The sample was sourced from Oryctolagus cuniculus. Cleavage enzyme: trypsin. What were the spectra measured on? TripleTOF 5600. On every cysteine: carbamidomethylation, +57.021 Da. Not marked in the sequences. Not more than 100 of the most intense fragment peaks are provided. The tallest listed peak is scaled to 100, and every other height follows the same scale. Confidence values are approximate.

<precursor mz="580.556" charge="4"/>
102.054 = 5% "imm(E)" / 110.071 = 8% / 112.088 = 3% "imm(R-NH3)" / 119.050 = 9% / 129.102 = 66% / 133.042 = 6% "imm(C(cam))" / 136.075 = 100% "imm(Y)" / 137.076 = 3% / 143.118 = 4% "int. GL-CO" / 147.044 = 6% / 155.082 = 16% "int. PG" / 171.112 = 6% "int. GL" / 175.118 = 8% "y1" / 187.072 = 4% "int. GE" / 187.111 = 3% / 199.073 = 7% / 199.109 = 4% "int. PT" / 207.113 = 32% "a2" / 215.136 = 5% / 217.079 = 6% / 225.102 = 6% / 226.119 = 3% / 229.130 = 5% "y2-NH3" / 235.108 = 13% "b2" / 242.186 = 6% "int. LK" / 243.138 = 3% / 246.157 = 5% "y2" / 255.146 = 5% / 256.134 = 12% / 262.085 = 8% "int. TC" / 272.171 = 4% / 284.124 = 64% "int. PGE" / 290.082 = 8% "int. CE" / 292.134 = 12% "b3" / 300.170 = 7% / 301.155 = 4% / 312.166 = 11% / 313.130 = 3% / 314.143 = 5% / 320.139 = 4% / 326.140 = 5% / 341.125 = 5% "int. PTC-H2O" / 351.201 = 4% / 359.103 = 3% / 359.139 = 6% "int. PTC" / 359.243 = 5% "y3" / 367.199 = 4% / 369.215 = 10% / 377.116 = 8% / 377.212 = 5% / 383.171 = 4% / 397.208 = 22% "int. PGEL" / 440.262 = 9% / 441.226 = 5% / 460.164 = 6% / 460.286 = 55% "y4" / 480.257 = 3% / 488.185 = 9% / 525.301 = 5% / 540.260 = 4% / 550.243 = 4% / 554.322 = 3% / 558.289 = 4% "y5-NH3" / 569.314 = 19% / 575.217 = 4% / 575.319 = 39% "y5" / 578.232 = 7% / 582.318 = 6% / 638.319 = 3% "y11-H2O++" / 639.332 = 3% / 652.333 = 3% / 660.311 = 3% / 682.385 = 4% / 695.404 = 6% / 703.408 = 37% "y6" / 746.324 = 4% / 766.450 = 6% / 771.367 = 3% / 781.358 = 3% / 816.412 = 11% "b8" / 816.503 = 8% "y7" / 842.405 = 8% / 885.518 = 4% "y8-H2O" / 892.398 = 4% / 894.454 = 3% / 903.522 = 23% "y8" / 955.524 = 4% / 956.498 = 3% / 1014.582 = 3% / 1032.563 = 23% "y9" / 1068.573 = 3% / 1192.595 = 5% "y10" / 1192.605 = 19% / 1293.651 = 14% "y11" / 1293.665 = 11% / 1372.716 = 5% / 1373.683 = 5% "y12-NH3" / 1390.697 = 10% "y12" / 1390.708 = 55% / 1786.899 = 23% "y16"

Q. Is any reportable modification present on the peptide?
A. Nope.

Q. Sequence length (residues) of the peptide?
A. Residue count: 21.

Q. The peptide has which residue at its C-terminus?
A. R, arginine.

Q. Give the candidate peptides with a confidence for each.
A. YAGLKPGELPTCESLKDTIAR
Assignment confidence: near certain, 99%
Could also be: none in contention